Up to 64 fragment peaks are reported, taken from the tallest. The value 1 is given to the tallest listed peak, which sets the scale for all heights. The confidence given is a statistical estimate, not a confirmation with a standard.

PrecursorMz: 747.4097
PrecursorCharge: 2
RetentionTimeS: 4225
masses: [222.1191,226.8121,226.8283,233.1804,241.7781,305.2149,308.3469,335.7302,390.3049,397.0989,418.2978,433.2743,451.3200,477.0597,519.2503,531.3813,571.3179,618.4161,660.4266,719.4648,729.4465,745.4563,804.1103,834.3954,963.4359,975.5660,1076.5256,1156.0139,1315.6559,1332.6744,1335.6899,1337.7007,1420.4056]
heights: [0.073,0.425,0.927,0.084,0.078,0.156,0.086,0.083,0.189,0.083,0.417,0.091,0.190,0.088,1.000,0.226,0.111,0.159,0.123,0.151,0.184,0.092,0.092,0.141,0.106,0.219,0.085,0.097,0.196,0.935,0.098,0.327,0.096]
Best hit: (+304.21)-LLESIDGATDR
Conf.: 0.90
Modified residues: a TMTpro tag on the N-terminus; Molecular formula: C57[13C]7H109N15[15N]2O23; Bonds covered: 4 of 10; Protein match: MnmC-like methyltransferase domain-containing protein (Bd1986, Q6MLM1); Protein's organism: Bdellovibrio bacteriovorus
Peaks accounted for:
- 519.2503: y5
- 834.3954: y8 +SID
- 963.4359: y9 +E
- 1076.5256: y10 +L
- 418.2978: b1 +(+304.21)-L
- 531.3813: b2 +L
- 660.4266: b3 +E
- 975.5660: b6 +SID
- 729.4465: b4-H2O
- 390.3049: a1
- 305.2149: cleaved tag

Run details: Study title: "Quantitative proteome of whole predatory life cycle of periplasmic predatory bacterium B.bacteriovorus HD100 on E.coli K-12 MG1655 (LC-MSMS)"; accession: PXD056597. Derived from Bdellovibrio bacteriovorus HD100. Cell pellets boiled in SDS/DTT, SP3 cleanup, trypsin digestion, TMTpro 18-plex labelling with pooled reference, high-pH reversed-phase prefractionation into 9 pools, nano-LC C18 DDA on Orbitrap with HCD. Sample details: strain: HD100 and K-12 MG1655; material: cell pellet; genotype: wild type; medium: Ca/HEPES buffer. Protease: trypsin. The instrument in this experiment was Orbitrap Fusion Lumos.